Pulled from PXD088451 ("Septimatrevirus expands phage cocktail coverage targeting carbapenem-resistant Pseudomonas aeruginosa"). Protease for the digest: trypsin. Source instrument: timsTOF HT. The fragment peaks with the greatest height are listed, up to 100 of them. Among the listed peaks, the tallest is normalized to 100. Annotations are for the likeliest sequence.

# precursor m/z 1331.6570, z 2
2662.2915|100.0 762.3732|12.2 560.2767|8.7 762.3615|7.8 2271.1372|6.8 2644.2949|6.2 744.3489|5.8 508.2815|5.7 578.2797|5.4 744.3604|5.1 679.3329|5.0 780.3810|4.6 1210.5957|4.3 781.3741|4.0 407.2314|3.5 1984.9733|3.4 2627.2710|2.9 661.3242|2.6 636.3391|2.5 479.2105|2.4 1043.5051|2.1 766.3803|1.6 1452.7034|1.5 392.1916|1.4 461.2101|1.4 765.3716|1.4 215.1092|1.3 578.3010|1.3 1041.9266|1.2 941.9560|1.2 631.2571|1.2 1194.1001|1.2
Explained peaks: 2662.2915: precursor, 560.2767: b5-H2O, 762.3615: b7-H2O, 2271.1372: y20, 508.2815: y4, 578.2797: b5, 679.3329: b6, 780.3810: b7, 1210.5957: b11, 407.2314: y3, 661.3242: b6-H2O, 636.3391: y5, 479.2105: b4, 1452.7034: y12, 461.2101: b4-H2O, 765.3716: y6, 941.9560: y16²⁺
Top hit: DYLSVTTPYGISVSDWIEQTYPK
Conf.: fairly high
Modifications: none; Monoisotopic mass: 2661.2850 Da; Matched intensity: 76%; Protein: Capsid and scaffold protein (A0A6M4B771); Peptide ends: one end was not made by the enzyme; Order not fixed by the main ion series: D1-L3, P8-I11, S12-I17, Y21-K23